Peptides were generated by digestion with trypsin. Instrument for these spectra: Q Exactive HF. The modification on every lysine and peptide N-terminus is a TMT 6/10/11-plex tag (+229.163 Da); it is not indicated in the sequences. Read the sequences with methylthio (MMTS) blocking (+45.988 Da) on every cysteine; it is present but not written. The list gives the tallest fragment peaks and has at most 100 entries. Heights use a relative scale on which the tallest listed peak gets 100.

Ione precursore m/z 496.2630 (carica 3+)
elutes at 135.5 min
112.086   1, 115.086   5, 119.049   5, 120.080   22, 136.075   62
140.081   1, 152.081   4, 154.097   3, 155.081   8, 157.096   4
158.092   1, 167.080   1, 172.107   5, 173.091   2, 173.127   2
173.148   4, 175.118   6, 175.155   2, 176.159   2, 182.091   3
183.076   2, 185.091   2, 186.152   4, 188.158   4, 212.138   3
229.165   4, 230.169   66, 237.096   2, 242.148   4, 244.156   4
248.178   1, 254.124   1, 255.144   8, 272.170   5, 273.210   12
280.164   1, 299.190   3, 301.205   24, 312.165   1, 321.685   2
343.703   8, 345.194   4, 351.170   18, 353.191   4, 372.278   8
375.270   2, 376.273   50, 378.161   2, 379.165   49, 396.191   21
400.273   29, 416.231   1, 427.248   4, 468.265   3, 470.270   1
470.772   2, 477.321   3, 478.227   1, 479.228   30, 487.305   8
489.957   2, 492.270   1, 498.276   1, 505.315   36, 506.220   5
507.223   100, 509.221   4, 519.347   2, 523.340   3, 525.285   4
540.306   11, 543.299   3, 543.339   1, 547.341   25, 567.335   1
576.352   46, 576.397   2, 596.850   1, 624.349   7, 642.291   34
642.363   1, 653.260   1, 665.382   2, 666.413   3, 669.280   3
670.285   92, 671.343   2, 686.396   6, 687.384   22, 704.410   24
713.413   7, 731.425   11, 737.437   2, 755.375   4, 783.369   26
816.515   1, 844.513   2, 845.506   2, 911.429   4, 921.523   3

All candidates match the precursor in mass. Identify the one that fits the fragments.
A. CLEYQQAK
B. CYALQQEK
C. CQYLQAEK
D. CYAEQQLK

Answer: C (CQYLQAEK). Match counts for b and y ions: 3 for A, 3 for B, 9 for C and 2 for D.

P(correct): 0.99
Labelled peaks: Imm-Y 136.08; intact tag 230.17; internal-LQ 242.15; y2-H2O^2+ 244.16; y3-NH3^2+ 280.16; y4-H2O^2+ 343.70; a1 351.17; y1 376.27; b1 379.17; a2 479.23; y2-H2O 487.31; y2 505.32; b2 507.22; y3 576.35; a3 642.29; b3-NH3 653.26; b3 670.29; y4-H2O 686.40; y4-NH3 687.38; y4 704.41; a4 755.38; b4 783.37; b5 911.43